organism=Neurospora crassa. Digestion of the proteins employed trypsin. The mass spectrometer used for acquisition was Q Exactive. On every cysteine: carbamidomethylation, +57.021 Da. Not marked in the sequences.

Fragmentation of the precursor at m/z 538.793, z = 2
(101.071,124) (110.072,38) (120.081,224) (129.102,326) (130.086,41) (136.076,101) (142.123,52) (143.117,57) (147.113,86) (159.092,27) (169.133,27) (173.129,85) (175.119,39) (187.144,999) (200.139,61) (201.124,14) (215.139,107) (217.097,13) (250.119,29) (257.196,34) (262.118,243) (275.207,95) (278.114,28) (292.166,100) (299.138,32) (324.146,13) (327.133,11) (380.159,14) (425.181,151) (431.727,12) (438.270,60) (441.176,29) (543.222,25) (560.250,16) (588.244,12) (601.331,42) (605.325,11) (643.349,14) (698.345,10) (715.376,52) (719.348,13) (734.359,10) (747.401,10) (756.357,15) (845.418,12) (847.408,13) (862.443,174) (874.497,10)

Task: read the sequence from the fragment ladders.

Given a precursor m/z of 538.793 and a charge of 2+, the neutral mass equals 1075.571 Da.

y ladder (C-terminus first), start = water + proton (19.018):
y1 147.113: +128.095 = K
y2 275.207: +128.094 = K
y3 438.270: +163.063 = Y
y4 601.331: +163.061 = Y
y5 715.376: +114.045 = N
y6 862.443: +147.067 = F
Last y ion to whole peptide (MH+): 214.14 = a gap that may be L/I + T (this step gives no order)

These singly charged ions give only part of the sequence: {214.14}FNYYKK.

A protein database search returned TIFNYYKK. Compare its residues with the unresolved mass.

214.14 = TI (calculated 214.132)
Total: 1075.570 Da calculated, 1075.571 Da from the precursor.

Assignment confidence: 99%
Annotated peaks:
F immonium: 120.081
y1-H2O: 129.102
y1-NH3: 130.086
Y immonium: 136.076
y1: 147.113
a2: 187.144
b2: 215.139
internal-NY-CO: 250.119
y2-H2O: 257.196
internal-FN: 262.118
y2: 275.207
internal-NY: 278.114
internal-YK: 292.166
internal-YY-CO: 299.138
internal-YY: 327.133
internal-FNY: 425.181
y6++: 431.727
y3: 438.270
internal-NYY: 441.176
internal-FNYY: 588.244
y4: 601.331
y5-NH3: 698.345
y5: 715.376
y6-NH3: 845.418
y6: 862.443